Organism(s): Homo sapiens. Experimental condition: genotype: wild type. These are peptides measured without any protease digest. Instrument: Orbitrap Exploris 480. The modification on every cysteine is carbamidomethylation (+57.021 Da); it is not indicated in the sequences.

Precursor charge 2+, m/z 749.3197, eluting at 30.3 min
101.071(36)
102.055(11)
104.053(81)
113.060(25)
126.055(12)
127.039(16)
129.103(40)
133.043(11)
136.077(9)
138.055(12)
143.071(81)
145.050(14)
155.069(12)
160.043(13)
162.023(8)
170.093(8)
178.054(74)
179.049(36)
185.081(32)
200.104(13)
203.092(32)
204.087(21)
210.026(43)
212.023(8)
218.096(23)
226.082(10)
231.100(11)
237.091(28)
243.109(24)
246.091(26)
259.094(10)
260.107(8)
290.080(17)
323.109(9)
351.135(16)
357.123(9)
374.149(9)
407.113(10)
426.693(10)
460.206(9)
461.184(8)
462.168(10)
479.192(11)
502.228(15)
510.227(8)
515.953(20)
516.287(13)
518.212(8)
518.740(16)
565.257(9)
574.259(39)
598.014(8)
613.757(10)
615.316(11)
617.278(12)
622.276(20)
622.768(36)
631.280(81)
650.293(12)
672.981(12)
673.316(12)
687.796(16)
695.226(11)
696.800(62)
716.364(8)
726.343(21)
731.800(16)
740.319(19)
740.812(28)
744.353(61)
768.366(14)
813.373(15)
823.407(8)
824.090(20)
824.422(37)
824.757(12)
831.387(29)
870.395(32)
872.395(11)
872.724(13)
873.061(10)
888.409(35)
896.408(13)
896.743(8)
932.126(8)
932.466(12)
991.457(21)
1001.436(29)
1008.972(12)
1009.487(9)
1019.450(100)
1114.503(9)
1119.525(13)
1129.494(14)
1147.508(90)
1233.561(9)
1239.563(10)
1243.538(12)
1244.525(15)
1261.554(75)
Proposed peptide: EESRLESGMQNMS, probability 99%
PTMs: none; Formula: C57H96N18O25S2; Backbone bonds with an ion: 10 of 12; Observed mass: 1496.625 Da; Order taken from the database: S3-R4
Annotation: b9 = 1019.450 | b10 = 1147.508 | immonium M = 104.053 | b11²⁺ = 631.280 | b11 = 1261.554 | b12²⁺ = 696.800 | b6 = 744.353 | b10²⁺ = 574.259 | immonium Q = 101.071 | b11-NH3²⁺ = 622.768 | b8 = 888.409 | b8-H2O = 870.395 | b9-H2O = 1001.436 | b7 = 831.387 | y2 = 237.091 | precursor-NH3²⁺ = 740.812 | NM internal = 246.091 | QN internal = 243.109 | NM-CO internal = 218.096 | a9 = 991.457 | b6-H2O = 726.343 | b11-H2O²⁺ = 622.276 | precursor-H2O²⁺ = 740.319 | y3 = 351.135 | b12-H2O²⁺ = 687.796 | b4 = 502.228 | b7-H2O = 813.373 | b11-NH3 = 1244.525 | b10-H2O = 1129.494 | b11-H2O = 1243.538 | b5 = 615.316 | a2 = 231.100 | a1 = 102.055 | y4 = 479.192 | b2 = 259.094 | y4-NH3 = 462.168 | MQN internal = 374.149 | b10-H2O²⁺ = 565.257 | a11 = 1233.561 | b9²⁺ = 510.227 | MQ internal = 260.107 | a6 = 716.364 | y4-H2O = 461.184